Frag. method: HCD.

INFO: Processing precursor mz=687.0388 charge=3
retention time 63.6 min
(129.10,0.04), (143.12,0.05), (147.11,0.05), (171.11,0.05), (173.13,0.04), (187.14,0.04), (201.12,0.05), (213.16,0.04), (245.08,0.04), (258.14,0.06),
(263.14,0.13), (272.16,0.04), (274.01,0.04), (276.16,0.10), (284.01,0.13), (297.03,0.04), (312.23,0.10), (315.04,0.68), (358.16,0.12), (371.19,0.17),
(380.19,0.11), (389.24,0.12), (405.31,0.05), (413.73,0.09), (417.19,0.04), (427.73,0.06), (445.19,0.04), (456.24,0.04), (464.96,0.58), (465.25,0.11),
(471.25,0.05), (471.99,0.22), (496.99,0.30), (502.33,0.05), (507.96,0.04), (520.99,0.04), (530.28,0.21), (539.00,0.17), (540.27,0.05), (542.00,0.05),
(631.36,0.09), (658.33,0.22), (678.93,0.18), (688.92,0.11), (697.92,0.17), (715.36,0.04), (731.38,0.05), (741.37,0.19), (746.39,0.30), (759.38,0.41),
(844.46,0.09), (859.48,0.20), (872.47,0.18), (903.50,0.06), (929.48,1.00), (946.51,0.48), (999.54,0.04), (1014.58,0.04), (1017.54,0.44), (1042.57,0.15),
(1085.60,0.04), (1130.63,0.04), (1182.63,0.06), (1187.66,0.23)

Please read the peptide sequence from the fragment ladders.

For the precursor at m/z 687.0388 in charge state 3+, the neutral mass is 2058.095 Da.

y series | from C-terminus | start H2O + H+ (19.018):
y1 147.11: +128.09 = K
y2 276.16: +129.05 = E
y3 389.24: +113.08 = L/I
y4 502.33: +113.09 = L/I
y5 631.36: +129.03 = E
y6 746.39: +115.03 = D
y7 859.48: +113.09 = L/I
y8 946.51: +87.03 = S
y9 1017.54: +71.03 = A
y10 1130.63: +113.09 = L/I
y11 1187.66: +57.03 = G
The last y ion falls 871.44 short of MH+, which corresponds to a gap (residues unknown)

Start at 1.007 (a proton) and follow the b series from the N-terminus:
b? 417.19: +416.18 = a gap (residues unknown)
b? 530.28: +113.09 = L/I
b? 658.33: +128.05 = Q
b? 759.38: +101.05 = T
b? 872.47: +113.09 = L/I
b? 929.48: +57.01 = G
b? 1042.57: +113.09 = L/I

Together the steps give [416.18 Da]LQTLGLASLDELLEK, with each open stretch written as its mass. Any L could be I.

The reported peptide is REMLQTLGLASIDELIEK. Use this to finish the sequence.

REM accounts for the 416.18 gap (calc. 416.184).
Its calculated mass is 2058.103 Da, and the precursor gives 2058.095.

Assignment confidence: 99%
What each peak is: b8 (929.48); y8 (946.51); y9 (1017.54); b6 (759.38); y6 (746.39); y11 (1187.66); b5 (658.33); b4 (530.28); y7 (859.48); b6-H2O (741.37); b7 (872.47); b6-H2O^2 (371.19); b9 (1042.57); int IDE (358.16); y3 (389.24); b6^2 (380.19); b8^2 (465.25); y2 (276.16); a7 (844.46); y5 (631.36); y2-H2O (258.14); b7-H2O^2 (427.73); b11-H2O (1182.63); int SI (201.12); int LG-CO (143.12); a6 (731.38); y4 (502.33); y1 (147.11); int LG (171.11); y10 (1130.63); int TLG (272.16); y9-H2O (999.54); int SI-CO (173.13); b3 (417.19); int SIDE (445.19); a9 (1014.58); b8-H2O^2 (456.24); y1-H2O (129.10); int DE (245.08)